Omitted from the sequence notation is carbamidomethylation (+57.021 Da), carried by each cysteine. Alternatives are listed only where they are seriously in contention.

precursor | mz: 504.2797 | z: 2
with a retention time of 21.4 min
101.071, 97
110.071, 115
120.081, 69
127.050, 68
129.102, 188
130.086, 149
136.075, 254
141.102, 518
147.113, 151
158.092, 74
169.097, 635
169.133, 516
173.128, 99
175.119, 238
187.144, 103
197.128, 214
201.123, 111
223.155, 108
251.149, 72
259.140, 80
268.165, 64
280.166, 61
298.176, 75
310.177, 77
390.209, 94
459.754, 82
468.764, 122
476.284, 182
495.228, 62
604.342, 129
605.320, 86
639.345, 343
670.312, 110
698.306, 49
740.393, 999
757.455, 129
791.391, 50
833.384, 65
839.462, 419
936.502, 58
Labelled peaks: y1 = 175.119 | y4 = 476.284 | y5 = 639.345 | y6 = 740.393 | y7 = 839.462 | y8++ = 468.764 | b2 = 169.097 | b3 = 268.165 | y1-NH3 = 158.092 | y2-NH3 = 259.140 | y8-H2O++ = 459.754 | a2 = 141.102 | internal PV-CO = 169.133 | internal VT-CO = 173.128 | internal PV = 197.128 | internal VT = 201.123 | internal PVT-H2O = 280.166 | internal PVT = 298.176 | imm. Y = 136.075
Candidates:
1. APVTYSITR | 99%
Modified residues: none | Molecular formula: C45H74N12O14 | Calculated mass: 1006.5447 Da | Matched intensity: 71% | Cleavages seen: 6 of 8 | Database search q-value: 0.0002 | Protein match: Kininogen-1 (LOC106613935, A0A1S3T6N2) | Observed mass: 1006.545 Da

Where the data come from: The sample material stems from Salmo salar. Conditions of this sample: material: blood serum. Proteolytic enzyme: trypsin. Instrument: Q Exactive, HCD.